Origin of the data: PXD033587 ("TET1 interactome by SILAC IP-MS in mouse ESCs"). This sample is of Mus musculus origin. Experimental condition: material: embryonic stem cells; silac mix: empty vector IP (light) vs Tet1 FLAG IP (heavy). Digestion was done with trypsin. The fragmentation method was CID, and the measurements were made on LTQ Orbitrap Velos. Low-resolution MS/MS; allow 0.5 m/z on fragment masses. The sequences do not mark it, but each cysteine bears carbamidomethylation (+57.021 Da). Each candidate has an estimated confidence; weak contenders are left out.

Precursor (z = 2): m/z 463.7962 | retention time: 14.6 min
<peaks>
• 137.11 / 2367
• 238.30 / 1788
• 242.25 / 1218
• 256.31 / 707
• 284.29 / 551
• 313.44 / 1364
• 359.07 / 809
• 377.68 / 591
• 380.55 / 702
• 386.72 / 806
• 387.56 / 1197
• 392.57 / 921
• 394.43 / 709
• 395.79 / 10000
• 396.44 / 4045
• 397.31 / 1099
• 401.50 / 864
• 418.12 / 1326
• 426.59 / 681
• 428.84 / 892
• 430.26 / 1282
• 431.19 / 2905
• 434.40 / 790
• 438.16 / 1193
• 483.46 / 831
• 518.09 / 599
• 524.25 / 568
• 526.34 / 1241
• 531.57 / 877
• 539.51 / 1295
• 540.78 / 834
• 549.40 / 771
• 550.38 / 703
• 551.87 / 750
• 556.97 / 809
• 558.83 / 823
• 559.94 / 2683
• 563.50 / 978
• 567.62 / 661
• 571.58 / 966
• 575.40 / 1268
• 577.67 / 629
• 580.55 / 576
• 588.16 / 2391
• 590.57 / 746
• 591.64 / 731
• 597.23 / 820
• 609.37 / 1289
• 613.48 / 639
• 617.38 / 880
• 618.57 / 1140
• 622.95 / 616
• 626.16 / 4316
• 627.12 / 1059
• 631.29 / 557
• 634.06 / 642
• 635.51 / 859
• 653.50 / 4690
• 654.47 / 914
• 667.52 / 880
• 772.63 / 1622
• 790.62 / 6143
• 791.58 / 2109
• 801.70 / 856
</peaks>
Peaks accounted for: 242.25 y2+ +SK(+8), 313.44 y3+ +A, 539.51 y5+ +LL, 653.50 y6+ +N, 790.62 y7+ +H, 395.79 y7++, 772.63 b7+, 635.51 y6-H2O+, 256.31 b2-H2O+, 483.46 b4-H2O+, 667.52 b6-H2O+, 654.47 y6+ M+1, 791.58 y7+ M+1
Possible identities:
1. K(+8)HNLLASK(+8) [very high, 99%]
Chemical formula: C28[13C]12H71N9[15N]4O11
Calculated monoisotopic mass: 925.5680 Da
Backbone bonds with an ion: 6 of 7
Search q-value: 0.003
Protein's organism: Mus musculus